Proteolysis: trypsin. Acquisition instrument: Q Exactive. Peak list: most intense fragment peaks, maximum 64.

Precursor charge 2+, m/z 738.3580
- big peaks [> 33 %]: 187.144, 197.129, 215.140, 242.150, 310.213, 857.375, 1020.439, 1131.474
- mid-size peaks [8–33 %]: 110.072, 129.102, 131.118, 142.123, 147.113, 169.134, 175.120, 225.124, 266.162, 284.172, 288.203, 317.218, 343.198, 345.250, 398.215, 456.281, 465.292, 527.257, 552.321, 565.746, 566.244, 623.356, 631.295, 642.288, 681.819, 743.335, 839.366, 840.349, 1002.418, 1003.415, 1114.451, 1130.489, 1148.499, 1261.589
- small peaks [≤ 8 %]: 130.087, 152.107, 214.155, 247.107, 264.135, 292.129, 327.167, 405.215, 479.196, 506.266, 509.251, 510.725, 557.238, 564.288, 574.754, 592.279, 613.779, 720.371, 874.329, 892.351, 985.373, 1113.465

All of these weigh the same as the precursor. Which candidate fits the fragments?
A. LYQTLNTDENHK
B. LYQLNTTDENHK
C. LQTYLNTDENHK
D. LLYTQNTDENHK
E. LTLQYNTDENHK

E fits best. Matched b and y ions per candidate: 10 for A, 8 for B, 11 for C, 8 for D and 16 for E.

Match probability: 0.99
Peak annotations: 110.07: immonium H, 129.10: y1-H2O+, 130.09: y1-NH3+, 147.11: y1+, 187.14: a2+, 197.13: b2-H2O+, 214.16: internal-LQ-CO, 215.14: b2+, 242.15: internal-LQ, 264.14: internal-QY-CO, 266.16: y2-H2O+, 284.17: y2+, 292.13: internal-QY, 310.21: b3-H2O+, 343.20: internal-TLQ, 398.22: y3+, 405.22: internal-LQY, 456.28: b4+, 509.25: y4-H2O+, 510.73: y8++, 527.26: y4+, 565.75: y9-H2O++, 566.24: y9-NH3++, 574.75: y9++, 631.30: y10++, 642.29: y5+, 681.82: y11++, 743.34: y6+, 839.37: y7-H2O+, 840.35: y7-NH3+, 857.38: y7+, 1003.42: y8-NH3+, 1020.44: y8+, 1130.49: y9-H2O+, 1131.47: y9-NH3+, 1148.50: y9+, 1261.59: y10+